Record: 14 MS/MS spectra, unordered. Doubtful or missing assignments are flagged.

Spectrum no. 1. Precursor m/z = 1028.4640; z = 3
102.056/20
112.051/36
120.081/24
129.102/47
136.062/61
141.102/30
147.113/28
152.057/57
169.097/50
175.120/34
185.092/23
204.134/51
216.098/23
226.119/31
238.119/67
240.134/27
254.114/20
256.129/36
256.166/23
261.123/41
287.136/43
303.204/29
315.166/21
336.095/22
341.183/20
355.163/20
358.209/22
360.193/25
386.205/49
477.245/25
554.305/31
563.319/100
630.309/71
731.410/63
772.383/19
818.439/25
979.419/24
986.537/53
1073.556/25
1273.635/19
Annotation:
147.113	y1 +K
204.134	y2 +G
303.204	y3 +V
563.319	y5 +PY
731.410	y7 +PA
818.439	y8 +S
986.537	y10 +PA
1073.556	y11 +S
1273.635	y13 +AE
216.098	b3 +ASG
287.136	b4 +A
386.205	b5 +V
129.102	y1-H2O
358.209	a5
238.119	int(SPA-H2O)
240.134	int(APA)
256.129	int(SPA)
256.166	int(VVG)
315.166	int(SGAV)
336.095	int(S[Phospho]PA)
360.193	int(PYV)
102.056	E immonium
Candidate sequences:
  ASGAVVGSGTNS[Phospho]PAPAS[Phospho]PAAAESPASPAPYVGK (0.50)
  ASGAVVGS[Phospho]GTNS[Phospho]PAPASPAAAESPASPAPYVGK (0.15)
  ASGAVVGS[Phospho]GTNSPAPAS[Phospho]PAAAESPASPAPYVGK (0.10)
  ASGAVVGSGT[Phospho]NS[Phospho]PAPASPAAAESPASPAPYVGK (0.10)
Positional isomers that this scan does not fully resolve.

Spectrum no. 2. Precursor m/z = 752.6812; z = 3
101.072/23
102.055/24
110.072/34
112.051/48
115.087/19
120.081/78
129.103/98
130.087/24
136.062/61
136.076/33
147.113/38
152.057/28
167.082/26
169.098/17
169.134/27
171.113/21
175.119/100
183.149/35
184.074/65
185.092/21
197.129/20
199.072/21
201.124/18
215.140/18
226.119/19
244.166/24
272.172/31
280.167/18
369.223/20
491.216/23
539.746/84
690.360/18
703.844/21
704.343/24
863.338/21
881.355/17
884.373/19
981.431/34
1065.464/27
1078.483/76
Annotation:
175.119	y1 +R
884.373	y8
981.431	y9 +P
491.216	y9++
1078.483	y10 +P
539.746	y10++
881.355	b7
1065.464	b9 +LA
863.338	b7-H2O
101.072	Q immonium
Candidate sequences:
  NRS[Phospho]DQSILAIPPTSSSTMDR (0.55)
  NRSDQS[Phospho]ILAIPPTSSSTMDR (0.30)
Positional isomers that this scan does not fully resolve.
Taxon: Neurospora crassa

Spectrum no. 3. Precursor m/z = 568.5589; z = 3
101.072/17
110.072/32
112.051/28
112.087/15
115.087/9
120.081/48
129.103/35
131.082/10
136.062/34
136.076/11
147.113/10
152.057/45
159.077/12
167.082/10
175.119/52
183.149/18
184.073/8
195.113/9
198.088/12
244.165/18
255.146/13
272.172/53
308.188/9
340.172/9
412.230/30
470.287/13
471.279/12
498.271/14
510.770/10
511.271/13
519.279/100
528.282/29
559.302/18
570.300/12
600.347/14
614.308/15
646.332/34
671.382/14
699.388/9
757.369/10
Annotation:
175.119	y1 +R
272.172	y2 +P
255.146	y2-NH3
412.230	y4-H3PO4
559.302	y5-H3PO4
646.332	y6-H3PO4
101.072	Q immonium
110.072	H immonium
112.087	R-NH3 immonium
120.081	F immonium
Candidate sequences:
  M[Oxidation]MHSNSQQSFAS[Phospho]PR (0.90)
Modifications: oxidation on M1 and phosphorylation on S12 | Share of listed intensity explained: 36% | Taxon: Neurospora crassa

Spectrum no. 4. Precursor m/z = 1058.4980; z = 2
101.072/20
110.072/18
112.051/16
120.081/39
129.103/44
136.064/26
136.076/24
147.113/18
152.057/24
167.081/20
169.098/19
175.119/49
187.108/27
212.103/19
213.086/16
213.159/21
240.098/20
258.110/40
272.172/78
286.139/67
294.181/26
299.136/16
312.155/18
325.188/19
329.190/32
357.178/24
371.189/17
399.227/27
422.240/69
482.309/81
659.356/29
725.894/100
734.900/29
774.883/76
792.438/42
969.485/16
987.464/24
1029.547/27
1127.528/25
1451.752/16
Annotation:
175.119	y1 +R
272.172	y2 +P
482.309	y4 +PL
286.139	b3 +ADV
399.227	b4 +L
792.438	y8-H3PO4
1127.528	y11-H3PO4
774.883	y15-H3PO4++
294.181	int(PPV)
325.188	int(PVQ)
422.240	int(PPVQ)
101.072	Q immonium
Candidate sequences:
  ADVLAPPVQPAS[Phospho]PSGS[Phospho]PLPR (0.65)
  ADVLAPPVQPAS[Phospho]PS[Phospho]GSPLPR (0.25)
Positional isomers that this scan does not fully resolve.
Taxon: Neurospora crassa

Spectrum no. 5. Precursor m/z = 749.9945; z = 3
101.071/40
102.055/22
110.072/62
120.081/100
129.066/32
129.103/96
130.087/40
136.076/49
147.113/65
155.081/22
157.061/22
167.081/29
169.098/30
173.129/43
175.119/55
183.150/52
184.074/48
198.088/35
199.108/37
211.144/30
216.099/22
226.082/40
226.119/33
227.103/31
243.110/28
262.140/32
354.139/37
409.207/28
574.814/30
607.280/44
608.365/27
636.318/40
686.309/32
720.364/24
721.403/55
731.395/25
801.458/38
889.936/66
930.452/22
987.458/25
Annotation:
147.113	y1 +K
262.140	y2 +D
409.207	y3 +F
686.309	y6 +GGY
987.458	y9 +GPF
889.936	y16++
129.103	y1-H2O
130.087	y1-NH3
157.061	b2-H3PO4
226.119	int(AGP)
101.071	Q immonium
120.081	F immonium
136.076	Y immonium
Candidate sequences:
  SS[Phospho]SQPNRPQQAGPFGGYFDK (0.55)
  S[Phospho]SSQPNRPQQAGPFGGYFDK (0.25)
  SSS[Phospho]QPNRPQQAGPFGGYFDK (0.10)
Positional isomers that this scan does not fully resolve.
Taxon: Neurospora crassa

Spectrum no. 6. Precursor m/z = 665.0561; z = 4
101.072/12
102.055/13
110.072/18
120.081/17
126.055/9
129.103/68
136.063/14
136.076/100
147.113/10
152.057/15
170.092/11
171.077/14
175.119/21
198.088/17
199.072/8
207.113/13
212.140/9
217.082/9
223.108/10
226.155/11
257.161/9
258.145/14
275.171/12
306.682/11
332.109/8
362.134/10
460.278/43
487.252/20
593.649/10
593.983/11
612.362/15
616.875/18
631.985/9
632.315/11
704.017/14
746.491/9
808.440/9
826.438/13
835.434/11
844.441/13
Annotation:
175.119	y1 +R
612.362	y5
306.682	y5++
460.278	y8++ +PPL
808.440	y14-H3PO4++
198.088	b2-H2O
199.072	b2-NH3
362.134	b3-NH3
101.072	a1
332.109	int(SED)
102.055	E immonium
136.076	Y immonium
Candidate sequences:
  QSYASEDYENEVRS[Phospho]PPLPSRPR (0.55)

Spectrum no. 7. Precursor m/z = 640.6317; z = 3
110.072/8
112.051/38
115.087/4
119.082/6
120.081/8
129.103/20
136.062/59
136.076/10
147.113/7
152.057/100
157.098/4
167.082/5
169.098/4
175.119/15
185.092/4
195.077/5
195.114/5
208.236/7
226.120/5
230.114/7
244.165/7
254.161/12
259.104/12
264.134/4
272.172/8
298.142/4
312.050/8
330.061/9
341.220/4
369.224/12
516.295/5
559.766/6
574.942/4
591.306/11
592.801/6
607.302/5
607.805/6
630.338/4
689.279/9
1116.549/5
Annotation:
175.119	y1 +R
272.172	y2 +P
369.224	y3 +P
516.295	y4 +F
630.338	y5 +N
1116.549	y10
607.302	y11++ +P
254.161	b2 +RP
689.279	b6-H2O
120.081	F immonium
607.805	y11++ isotope
Candidate sequences:
  RPSNAT[Phospho]PPSSSQNFPPR (0.60)
  RPS[Phospho]NATPPSSSQNFPPR (0.35)
Positional isomers that this scan does not fully resolve.
Taxon: Neurospora crassa

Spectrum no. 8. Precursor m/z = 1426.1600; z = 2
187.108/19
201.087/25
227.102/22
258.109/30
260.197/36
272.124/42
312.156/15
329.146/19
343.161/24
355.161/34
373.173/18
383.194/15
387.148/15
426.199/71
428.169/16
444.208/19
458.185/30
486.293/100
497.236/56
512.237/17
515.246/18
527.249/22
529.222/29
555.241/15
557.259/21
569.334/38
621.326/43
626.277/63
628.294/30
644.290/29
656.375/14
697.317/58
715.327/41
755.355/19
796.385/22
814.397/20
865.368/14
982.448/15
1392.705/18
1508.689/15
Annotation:
260.197	y2 +LK
486.293	y4 +PE
982.448	y8
1508.689	y13
187.108	b2 +SV
373.173	b4 +AD
444.208	b5 +A
515.246	b6 +A
644.290	b7 +E
715.327	b8 +A
814.397	b9 +V
569.334	y5-H3PO4
865.368	y7-H2O
355.161	b4-H2O
426.199	b5-H2O
497.236	b6-H2O
626.277	b7-H2O
697.317	b8-H2O
796.385	b9-H2O
201.087	int(AE)
227.102	int(EP)
258.109	int(ADA)
272.124	int(AAE)
329.146	int(ADAA)
343.161	int(AAEA)
527.249	int(PDSQV)
Candidate sequences:
  SVADAAEAVETVAEPDSQVVEST[Phospho]PELK (0.75)
  SVADAAEAVETVAEPDSQVVES[Phospho]TPELK (0.10)
Positional isomers that this scan does not fully resolve.
Taxon: Neurospora crassa

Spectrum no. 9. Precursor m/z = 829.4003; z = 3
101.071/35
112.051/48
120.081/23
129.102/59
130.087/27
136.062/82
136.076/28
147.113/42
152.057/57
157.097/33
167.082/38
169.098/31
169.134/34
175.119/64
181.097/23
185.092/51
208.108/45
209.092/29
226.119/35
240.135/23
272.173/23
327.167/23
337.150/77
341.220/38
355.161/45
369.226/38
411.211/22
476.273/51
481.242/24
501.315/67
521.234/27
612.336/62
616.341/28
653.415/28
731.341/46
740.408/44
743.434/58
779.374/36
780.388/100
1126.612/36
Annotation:
147.113	y1 +K
476.273	y4 +SLE
743.434	y7 +PAV
1126.612	y11
612.336	y12++ +P
226.119	b2 +QP
129.102	y1-H2O
130.087	y1-NH3
208.108	b2-H2O
209.092	b2-NH3
337.150	b3-NH3
521.234	b5-NH3
779.374	b8-H3PO4
101.071	a1
481.242	int(PPSAQ)
Candidate sequences:
  QPQPSS[Phospho]TAPSTTPPSAQPAVSLEK (0.25)
  QPQPSST[Phospho]APSTTPPSAQPAVSLEK (0.25)
  QPQPSSTAPSTT[Phospho]PPSAQPAVSLEK (0.15)
  QPQPSSTAPS[Phospho]TTPPSAQPAVSLEK (0.10)
Positional isomers that this scan does not fully resolve.

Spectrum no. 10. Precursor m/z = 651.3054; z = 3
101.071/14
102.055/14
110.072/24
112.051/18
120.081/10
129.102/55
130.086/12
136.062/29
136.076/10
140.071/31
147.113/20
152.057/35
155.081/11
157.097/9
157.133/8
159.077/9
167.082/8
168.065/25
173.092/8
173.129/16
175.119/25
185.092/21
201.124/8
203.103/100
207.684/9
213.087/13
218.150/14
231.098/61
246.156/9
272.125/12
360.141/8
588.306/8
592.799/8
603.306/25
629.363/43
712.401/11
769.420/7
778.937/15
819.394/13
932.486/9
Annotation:
147.113	y1 +K
218.150	y2 +A
629.363	y7
231.098	b2 +TE
360.141	b3 +E
129.102	y1-H2O
130.086	y1-NH3
201.124	y2-NH3
712.401	y8-H3PO4
213.087	b2-H2O
203.103	a2
155.081	int(PG)
159.077	int(SA)
173.092	int(TA)
102.055	E immonium
110.072	H immonium
Candidate sequences:
  TEETATSAHLTT[Phospho]PGGSLAK (0.75)
  TEETATSAHLT[Phospho]TPGGSLAK (0.05)
Positional isomers that this scan does not fully resolve.
Taxon: Neurospora crassa

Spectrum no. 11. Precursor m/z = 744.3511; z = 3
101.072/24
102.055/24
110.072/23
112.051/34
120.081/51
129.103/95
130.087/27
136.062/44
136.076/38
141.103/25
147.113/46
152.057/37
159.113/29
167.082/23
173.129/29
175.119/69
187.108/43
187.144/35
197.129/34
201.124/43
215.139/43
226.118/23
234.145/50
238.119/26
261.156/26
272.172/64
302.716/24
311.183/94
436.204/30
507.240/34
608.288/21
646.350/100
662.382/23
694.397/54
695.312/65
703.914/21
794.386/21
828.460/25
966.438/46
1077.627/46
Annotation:
147.113	y1 +K
234.145	y2 +S
436.204	y4 +SD
507.240	y5 +A
608.288	y6 +T
794.386	y8 +VS
966.438	y10 +GD
215.139	b2 +LT
129.103	y1-H2O
130.087	y1-NH3
197.129	b2-H2O
187.144	a2
Candidate sequences:
  LTVTLDS[Phospho]PATSVGDVSTASDSK (0.50)
  LTVTLDSPATS[Phospho]VGDVSTASDSK (0.15)
  LTVT[Phospho]LDSPATSVGDVSTASDSK (0.10)
  LTVTLDSPAT[Phospho]SVGDVSTASDSK (0.10)
Positional isomers that this scan does not fully resolve.
Taxon: Neurospora crassa

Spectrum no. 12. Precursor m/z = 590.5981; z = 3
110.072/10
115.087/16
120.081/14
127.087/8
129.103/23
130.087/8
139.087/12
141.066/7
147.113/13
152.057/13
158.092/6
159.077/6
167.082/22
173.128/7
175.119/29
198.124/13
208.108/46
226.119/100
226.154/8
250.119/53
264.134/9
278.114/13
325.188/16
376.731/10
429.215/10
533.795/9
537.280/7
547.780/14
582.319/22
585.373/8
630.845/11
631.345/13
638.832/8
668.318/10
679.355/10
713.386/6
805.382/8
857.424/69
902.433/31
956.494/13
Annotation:
175.119	y1 +R
376.731	y6++
158.092	y1-NH3
902.433	y7-NH3
533.795	y10-H3PO4++
582.319	y11-H3PO4++
630.845	y12-H3PO4++
120.081	F immonium
631.345	y12-H3PO4++ isotope
Candidate sequences:
  FPS[Phospho]PPSSAS[Phospho]PNRPLR (0.40)
  FPS[Phospho]PPS[Phospho]SASPNRPLR (0.30)
  FPS[Phospho]PPSS[Phospho]ASPNRPLR (0.15)
Positional isomers that this scan does not fully resolve.
Taxon: Neurospora crassa

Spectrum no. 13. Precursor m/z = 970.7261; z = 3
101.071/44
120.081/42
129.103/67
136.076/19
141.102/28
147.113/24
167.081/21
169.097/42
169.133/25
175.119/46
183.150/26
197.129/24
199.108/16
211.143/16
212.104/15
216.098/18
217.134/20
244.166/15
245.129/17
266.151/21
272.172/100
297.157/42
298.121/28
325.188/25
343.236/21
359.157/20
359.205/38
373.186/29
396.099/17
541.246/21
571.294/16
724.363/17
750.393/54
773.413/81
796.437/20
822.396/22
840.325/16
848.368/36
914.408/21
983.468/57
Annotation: nothing assigned
Candidate sequences: no confident match

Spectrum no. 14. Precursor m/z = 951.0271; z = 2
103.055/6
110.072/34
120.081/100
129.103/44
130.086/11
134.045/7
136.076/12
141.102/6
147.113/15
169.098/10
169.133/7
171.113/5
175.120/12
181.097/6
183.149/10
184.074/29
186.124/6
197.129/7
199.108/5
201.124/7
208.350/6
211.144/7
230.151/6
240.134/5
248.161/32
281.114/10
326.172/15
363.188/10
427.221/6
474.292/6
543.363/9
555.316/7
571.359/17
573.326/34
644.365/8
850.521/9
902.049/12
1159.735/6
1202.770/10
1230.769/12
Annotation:
147.113	y1 +K
248.161	y2 +T
363.188	y3 +D
573.326	y5 +PL
644.365	y6 +A
571.359	b5
129.103	y1-H2O
130.086	y1-NH3
230.151	y2-H2O
555.316	y5-H2O
850.521	b8-H3PO4
474.292	b9-H3PO4++
1230.769	b12-H3PO4
543.363	a5
902.049	precursor-H3PO4++
326.172	int(PLD)
427.221	int(PLDT)
Candidate sequences:
  RLTTVPS[Phospho]LPVLAPLDTK (0.98)
Modifications: phosphorylation on S7 | Share of listed intensity explained: 45% | Taxon: Neurospora crassa

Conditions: The sample under study is from Neurospora crassa. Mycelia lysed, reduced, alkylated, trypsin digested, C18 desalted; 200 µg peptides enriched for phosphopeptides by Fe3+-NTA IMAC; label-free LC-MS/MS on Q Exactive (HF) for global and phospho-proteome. The proteins had been digested by trypsin.